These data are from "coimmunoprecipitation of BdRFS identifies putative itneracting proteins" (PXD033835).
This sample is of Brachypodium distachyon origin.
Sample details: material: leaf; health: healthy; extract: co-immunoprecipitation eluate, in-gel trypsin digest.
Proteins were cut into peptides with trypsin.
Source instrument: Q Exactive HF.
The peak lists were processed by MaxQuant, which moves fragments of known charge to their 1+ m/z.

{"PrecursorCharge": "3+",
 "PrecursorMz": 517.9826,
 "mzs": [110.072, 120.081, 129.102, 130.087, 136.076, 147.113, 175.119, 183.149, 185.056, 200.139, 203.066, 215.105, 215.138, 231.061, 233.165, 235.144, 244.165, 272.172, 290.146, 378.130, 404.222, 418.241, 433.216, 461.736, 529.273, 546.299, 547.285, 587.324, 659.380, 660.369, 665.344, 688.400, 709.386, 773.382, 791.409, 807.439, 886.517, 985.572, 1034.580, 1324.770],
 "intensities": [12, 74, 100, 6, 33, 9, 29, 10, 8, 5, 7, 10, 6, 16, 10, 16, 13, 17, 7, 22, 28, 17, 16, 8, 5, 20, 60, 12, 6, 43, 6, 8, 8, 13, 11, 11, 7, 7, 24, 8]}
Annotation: y1 +R = 175.119; y5 = 433.216; y6 +I = 546.299; y7 +I = 659.380; y9 +NL = 886.517; y10 +V = 985.572; y13 +PNK = 1324.770; y6-NH3 = 529.273
Plausible peptides: {"VKPNKVNLIIGSGGR": "90%"}
Chemical formula: C68H122N22O19
Theoretical neutral mass: 1550.9257 Da
Precursor mass error: +0.2 ppm
Explained intensity: 14%
Bond coverage: 7 of 14
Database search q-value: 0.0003
Order not shown by the fragments: V1-K2, P3-K5, N7-L8, G11-G14